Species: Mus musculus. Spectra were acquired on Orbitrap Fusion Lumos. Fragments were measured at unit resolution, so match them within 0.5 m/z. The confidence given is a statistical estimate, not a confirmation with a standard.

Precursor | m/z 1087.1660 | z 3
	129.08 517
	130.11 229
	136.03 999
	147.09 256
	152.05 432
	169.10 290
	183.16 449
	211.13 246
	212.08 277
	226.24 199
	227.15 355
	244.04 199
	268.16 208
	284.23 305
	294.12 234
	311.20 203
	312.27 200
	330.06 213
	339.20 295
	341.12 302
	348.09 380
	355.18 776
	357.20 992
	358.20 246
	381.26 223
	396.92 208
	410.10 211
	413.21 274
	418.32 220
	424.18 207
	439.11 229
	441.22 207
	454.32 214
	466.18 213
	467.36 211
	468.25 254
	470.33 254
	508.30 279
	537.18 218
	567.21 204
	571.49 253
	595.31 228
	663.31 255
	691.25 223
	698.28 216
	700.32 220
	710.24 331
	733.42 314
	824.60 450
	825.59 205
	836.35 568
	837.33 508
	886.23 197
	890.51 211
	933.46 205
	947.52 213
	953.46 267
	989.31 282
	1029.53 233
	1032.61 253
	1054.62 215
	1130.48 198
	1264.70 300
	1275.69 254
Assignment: ITNHEDGS(ph)PVNEPNETT(ph)PLTEPEKLPLK (0.60) / ITNHEDGSPVNEPNET(ph)T(ph)PLTEPEKLPLK (0.20) / ITNHEDGS(ph)PVNEPNET(ph)TPLTEPEKLPLK (0.20)
Localization is not certain.
Observed mass: 3258.476 Da
Peak identities (best match): 129.08 y1-H2O, 147.09 y1, 311.20 b3-H2O, 339.20 y3-H2O, 357.20 y3, 358.20 y3 M+1, 466.18 b4, 470.33 y4, 567.21 a5, 595.31 b5, 710.24 b6, 824.60 y7, 825.59 y7 M+1, 836.35 b8-H3PO4, 933.46 b9-H3PO4, 953.46 y8, 989.31 b17-H2O++, 1130.48 b10, 1264.70 y11, 1275.69 y22++